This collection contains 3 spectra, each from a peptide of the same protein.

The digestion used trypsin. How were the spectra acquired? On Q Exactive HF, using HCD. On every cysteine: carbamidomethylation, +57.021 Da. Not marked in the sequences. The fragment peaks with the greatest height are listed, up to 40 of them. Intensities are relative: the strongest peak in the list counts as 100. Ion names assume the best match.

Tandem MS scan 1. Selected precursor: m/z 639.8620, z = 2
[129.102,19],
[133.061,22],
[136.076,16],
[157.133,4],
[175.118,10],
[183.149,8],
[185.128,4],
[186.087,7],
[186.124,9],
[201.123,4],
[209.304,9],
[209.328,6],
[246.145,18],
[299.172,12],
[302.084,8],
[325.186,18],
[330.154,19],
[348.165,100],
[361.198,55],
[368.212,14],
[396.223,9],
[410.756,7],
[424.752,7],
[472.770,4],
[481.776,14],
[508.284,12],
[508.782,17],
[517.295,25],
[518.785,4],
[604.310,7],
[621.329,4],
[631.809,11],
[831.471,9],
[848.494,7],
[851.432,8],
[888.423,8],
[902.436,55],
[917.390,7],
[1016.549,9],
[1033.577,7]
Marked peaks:
y1: 133.06
b2: 186.09
y2: 246.15
y3-H2O: 299.17
internal-PLN: 325.19
b7++: 368.21
internal-PINA: 396.22
b8++: 424.75
b9-H2O++: 472.77
b9++: 481.78
b10-H2O++: 508.28
b10-NH3++: 508.78
b10++: 517.30
b6-NH3: 621.33
b8-NH3: 831.47
b8: 848.49
b10-NH3: 1016.55
b10: 1033.58
Proposed peptides:
* QGKPLNPINALN - secure, 99%

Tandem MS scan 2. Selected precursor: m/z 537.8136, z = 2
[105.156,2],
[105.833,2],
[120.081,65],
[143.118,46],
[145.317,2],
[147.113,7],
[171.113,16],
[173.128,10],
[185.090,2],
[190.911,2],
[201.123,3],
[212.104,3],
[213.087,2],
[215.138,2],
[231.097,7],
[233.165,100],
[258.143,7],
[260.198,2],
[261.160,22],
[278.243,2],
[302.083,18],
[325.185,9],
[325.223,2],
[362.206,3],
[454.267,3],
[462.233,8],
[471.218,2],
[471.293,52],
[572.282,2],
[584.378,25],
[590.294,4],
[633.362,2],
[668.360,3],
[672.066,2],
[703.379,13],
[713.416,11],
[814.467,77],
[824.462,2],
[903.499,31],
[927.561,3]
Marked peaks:
Imm-F: 120.08
y1: 147.11
internal-PN: 212.10
internal-TE-H2O: 213.09
internal-IT: 215.14
internal-TE: 231.10
a2: 233.17
y2: 260.20
b2: 261.16
internal-LPN: 325.19
b3: 362.21
y4-NH3: 454.27
y4: 471.29
y5: 584.38
y6: 713.42
y7: 814.47
y8: 927.56
Proposed peptides:
* FITELPNLK - secure, 99%

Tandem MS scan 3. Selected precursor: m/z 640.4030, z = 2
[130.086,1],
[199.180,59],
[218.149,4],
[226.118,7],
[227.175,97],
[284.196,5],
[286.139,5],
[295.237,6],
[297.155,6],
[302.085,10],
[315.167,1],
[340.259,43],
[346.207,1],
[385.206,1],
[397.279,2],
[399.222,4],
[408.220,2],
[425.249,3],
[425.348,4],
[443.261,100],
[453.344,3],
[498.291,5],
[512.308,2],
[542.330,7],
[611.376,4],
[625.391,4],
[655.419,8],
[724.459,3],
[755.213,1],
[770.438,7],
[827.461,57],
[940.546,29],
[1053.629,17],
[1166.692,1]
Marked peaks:
y1-NH3: 130.09
a2: 199.18
y2: 218.15
internal-PQ: 226.12
b2: 227.18
internal-LLG: 284.20
internal-LGD: 286.14
internal-PQA: 297.16
b3: 340.26
y3: 346.21
internal-GDLV: 385.21
internal-LLLG: 397.28
internal-LLGD: 399.22
y4-H2O: 425.25
a4: 425.35
y4: 443.26
b4: 453.34
y5: 542.33
b6: 625.39
y6: 655.42
y7: 770.44
y8: 827.46
y9: 940.55
y10: 1053.63
Proposed peptides:
* LLLLGDLVPQAK - secure, 99%

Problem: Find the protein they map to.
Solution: Lactate dehydrogenase (BSQ49_08860, A0A3Q8CCS4, Liquorilactobacillus hordei).

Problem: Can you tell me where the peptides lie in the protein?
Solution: LLLLGDLVPQAK (4-15), FITELPNLK (60-68), QGKPLNPINALN (299-310).

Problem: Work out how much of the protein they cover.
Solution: They account for 33 of the protein's 310 residues (11%).